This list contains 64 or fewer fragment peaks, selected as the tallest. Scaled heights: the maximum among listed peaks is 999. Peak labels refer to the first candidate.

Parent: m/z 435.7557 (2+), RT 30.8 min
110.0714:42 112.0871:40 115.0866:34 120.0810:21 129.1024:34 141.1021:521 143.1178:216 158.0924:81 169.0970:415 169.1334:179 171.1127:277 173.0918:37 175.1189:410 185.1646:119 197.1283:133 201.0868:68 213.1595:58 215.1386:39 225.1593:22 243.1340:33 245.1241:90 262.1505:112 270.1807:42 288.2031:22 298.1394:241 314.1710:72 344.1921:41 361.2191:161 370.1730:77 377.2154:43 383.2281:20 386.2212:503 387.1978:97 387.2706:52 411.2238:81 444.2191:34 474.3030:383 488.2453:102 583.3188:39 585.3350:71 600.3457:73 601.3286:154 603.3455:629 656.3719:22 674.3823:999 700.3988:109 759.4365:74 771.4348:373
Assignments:
mz,ion
112.0871,imm(R-NH3)
141.1021,internal PA-CO
158.0924,y1-NH3
169.0970,internal PA
169.1334,a2
173.0918,internal AE-CO
175.1189,y1
185.1646,internal LV-CO
197.1283,b2
201.0868,internal AE
213.1595,internal LV
215.1386,internal EL-CO
243.1340,internal EL
245.1241,y2-NH3
262.1505,y2
298.1394,internal PAE
314.1710,internal AEL
344.1921,y3-NH3
361.2191,y3
377.2154,y7-H2O++
386.2212,y7++
411.2238,internal PAEL
474.3030,y4
585.3350,y5-H2O
603.3455,y5
656.3719,y6-H2O
674.3823,y6
771.4348,y7
Proposed peptide: VPAELVSR
How sure: confident
Close rivals: -
Mods: none
Precursor mass error: -0.3 ppm
Bond coverage: 7 of 7
From protein: Cytochrome b6-f complex subunit PetP (Synpcc7942_2086, Q31LF3)
Location: 16-23

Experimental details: In terms of species, the sample is from Synechococcus elongatus PCC 7942 = FACHB-805. Recorded for this sample: strain: PCC 7942; material: isolated thylakoid membranes; genotype: wild type; medium: BG11; treatment: growth light (40 µmol photons m-2 s-1); time: 14 days. Proteolytic enzyme: trypsin. The experiment used Q Exactive as its mass spectrometer.